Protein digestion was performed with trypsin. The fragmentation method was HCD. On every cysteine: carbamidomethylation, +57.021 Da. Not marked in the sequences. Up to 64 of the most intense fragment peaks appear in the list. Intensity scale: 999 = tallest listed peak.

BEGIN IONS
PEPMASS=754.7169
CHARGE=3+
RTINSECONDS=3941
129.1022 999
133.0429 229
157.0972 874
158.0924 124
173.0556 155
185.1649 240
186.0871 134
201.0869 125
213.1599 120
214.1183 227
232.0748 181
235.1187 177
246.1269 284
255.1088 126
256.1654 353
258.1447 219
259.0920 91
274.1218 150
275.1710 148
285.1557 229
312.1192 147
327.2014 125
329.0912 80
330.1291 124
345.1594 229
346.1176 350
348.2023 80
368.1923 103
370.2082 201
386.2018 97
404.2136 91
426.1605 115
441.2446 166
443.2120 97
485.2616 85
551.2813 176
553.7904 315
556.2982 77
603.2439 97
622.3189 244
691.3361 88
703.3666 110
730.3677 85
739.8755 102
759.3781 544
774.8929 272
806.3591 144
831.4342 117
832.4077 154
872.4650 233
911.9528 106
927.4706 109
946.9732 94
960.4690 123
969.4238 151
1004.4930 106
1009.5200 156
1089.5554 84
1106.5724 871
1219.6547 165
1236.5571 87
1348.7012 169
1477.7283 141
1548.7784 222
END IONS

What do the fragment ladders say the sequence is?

Charge 3+ and m/z 754.7169 put the neutral mass of the precursor at 2261.129 Da.

y ions, from the C-terminus, starting at water plus a proton (19.018):
y2 275.1710: +256.1532 = possibly K + Q
y3 404.2136: +129.0426 = E
y4 551.2813: +147.0677 = F
y5 622.3189: +71.0376 = A
y6 759.3781: +137.0592 = H
y7 872.4650: +113.0869 = L/I
y8 1009.5200: +137.0550 = H
y9 1106.5724: +97.0524 = P
y10 1219.6547: +113.0823 = L/I
y11 1348.7012: +129.0465 = E
y13 1548.7784: +200.0772 = possibly A + E
Interval from the last y ion to the full peptide (MH+): 713.36 = residues left unassigned

b series | from N-terminus | start H+ (1.007):
b 157.0972: +156.0899 = possibly R, or G + V
b 256.1654: +99.0682 = V
b 370.2082: +114.0428 = N
b 441.2446: +71.0364 = A

Given the precursor mass, the b ion at 441.2446 and the y ion at 1548.7784 break bonds that are 273.12 apart: possibly C(+57.02) + L/I, or S + W

From these steps alone: (156.0899 Da)VNA(273.12 Da)(200.0772 Da)ELPHLHAFE(256.1532 Da). Leu and Ile weigh the same, so both are written L.

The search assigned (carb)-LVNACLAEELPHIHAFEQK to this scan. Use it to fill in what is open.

The gap of 156.0899 is (carb)-L, calculated 156.090.
The gap of 273.12 is C(cam)L, calculated 273.115.
The gap of 200.0772 is AE, calculated 200.080.
The gap of 256.1532 is QK, calculated 256.154.
Its calculated mass is 2261.126 Da, and the precursor gives 2261.129.

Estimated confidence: confident, 99%
Fragment matches: a1 at 129.1022, imm(C(cam)) at 133.0429, b1 at 157.0972, int NA-CO at 158.0924, int NA at 186.0871, int AE at 201.0869, int VN at 214.1183, int AC at 232.0748, int PH at 235.1187, int CL-CO at 246.1269, b2 at 256.1654, y2-NH3 at 258.1447, int EE at 259.0920, int CL at 274.1218, y2 at 275.1710, int VNA at 285.1557, int AEE-H2O at 312.1192, int AEE at 330.1291, int ACL at 345.1594, int NAC at 346.1176, int LPH at 348.2023, b3 at 370.2082, y3-H2O at 386.2018, y3 at 404.2136, b4 at 441.2446, int LAEE at 443.2120, int PHIH at 485.2616, y4 at 551.2813, y9++ at 553.7904, int PHIHA at 556.2982, y5 at 622.3189, int PHIHAF at 703.3666, y12-H2O++ at 730.3677, y6 at 759.3781, y13++ at 774.8929, y14++ at 831.4342, y7 at 872.4650, y16++ at 946.9732, y8 at 1009.5200, y9-NH3 at 1089.5554, y9 at 1106.5724, y10 at 1219.6547, y11 at 1348.7012, y13 at 1548.7784